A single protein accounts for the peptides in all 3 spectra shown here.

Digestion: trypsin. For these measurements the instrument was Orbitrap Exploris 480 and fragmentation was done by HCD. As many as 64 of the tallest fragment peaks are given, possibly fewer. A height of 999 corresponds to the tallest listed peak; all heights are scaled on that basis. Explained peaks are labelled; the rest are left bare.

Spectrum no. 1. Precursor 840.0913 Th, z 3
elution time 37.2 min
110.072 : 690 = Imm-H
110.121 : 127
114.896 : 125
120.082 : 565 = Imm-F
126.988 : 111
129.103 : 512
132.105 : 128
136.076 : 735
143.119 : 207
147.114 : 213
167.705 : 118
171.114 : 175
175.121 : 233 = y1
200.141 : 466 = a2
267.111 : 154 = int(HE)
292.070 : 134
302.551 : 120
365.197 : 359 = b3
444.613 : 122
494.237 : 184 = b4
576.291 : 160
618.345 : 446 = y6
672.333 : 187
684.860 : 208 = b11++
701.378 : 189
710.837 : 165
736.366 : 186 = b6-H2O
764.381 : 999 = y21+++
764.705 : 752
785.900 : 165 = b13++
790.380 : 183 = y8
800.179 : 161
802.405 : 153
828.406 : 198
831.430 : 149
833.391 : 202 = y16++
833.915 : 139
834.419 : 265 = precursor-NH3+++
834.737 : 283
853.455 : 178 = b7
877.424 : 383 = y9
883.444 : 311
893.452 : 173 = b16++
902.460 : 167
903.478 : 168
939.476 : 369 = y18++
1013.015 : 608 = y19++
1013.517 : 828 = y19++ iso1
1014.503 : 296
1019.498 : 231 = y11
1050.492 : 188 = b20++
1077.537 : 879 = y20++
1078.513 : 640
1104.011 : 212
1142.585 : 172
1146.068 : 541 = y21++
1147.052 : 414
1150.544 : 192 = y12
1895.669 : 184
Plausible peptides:
* NIHEFIVRFPDMAASGDAGAMLR, near certain, 99%

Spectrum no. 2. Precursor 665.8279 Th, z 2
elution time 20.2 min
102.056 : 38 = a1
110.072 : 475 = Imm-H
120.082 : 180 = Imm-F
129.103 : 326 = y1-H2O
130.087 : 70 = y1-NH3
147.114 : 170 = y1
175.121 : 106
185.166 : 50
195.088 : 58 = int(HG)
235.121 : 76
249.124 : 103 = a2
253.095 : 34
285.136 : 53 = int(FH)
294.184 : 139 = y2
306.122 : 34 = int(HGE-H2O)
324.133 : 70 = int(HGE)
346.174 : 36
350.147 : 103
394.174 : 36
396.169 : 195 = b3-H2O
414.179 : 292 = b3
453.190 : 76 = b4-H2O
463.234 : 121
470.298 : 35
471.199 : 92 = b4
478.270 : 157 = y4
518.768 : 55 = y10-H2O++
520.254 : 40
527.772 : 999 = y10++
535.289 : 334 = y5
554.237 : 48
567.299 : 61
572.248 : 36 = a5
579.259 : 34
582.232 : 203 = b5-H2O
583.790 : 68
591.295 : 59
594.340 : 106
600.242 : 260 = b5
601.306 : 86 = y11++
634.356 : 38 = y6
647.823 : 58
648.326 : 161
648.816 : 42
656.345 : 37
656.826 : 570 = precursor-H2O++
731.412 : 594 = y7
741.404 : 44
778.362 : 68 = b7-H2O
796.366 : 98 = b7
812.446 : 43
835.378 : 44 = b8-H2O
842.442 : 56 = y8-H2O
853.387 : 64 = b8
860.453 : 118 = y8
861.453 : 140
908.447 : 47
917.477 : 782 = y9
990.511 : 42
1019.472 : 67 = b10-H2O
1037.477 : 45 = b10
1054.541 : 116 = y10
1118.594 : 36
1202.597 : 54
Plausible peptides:
* EFHGEPVGPSFK, near certain, 99%

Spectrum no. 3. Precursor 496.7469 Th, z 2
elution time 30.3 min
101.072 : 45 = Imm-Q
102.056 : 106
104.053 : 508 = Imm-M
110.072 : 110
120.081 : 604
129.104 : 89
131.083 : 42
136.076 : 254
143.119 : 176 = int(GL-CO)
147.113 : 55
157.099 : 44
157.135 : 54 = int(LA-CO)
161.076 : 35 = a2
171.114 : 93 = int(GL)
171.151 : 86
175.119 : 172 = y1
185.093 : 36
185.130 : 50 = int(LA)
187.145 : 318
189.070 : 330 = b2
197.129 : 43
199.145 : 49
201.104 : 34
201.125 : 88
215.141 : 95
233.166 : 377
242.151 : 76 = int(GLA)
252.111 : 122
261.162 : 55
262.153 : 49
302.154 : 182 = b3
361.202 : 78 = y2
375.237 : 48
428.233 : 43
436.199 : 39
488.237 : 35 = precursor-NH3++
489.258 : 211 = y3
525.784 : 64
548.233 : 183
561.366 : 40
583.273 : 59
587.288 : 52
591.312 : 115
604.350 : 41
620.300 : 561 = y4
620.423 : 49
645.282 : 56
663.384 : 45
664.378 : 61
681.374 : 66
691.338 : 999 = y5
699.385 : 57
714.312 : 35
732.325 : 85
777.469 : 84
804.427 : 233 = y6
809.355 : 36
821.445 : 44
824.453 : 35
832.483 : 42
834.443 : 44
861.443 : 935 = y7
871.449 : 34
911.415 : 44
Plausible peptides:
* MGLAMQWR, near certain, 99%

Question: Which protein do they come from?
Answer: SnoaL-like domain-containing protein (C3Y92_01525, A0A4P6HJK9, Solidesulfovibrio carbinolicus).

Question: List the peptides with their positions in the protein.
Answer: NIHEFIVRFPDMAASGDAGAMLR (56-78), MGLAMQWR (117-124), EFHGEPVGPSFK (175-186).

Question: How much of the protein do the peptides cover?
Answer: 43 of 253 residues, which is 17%.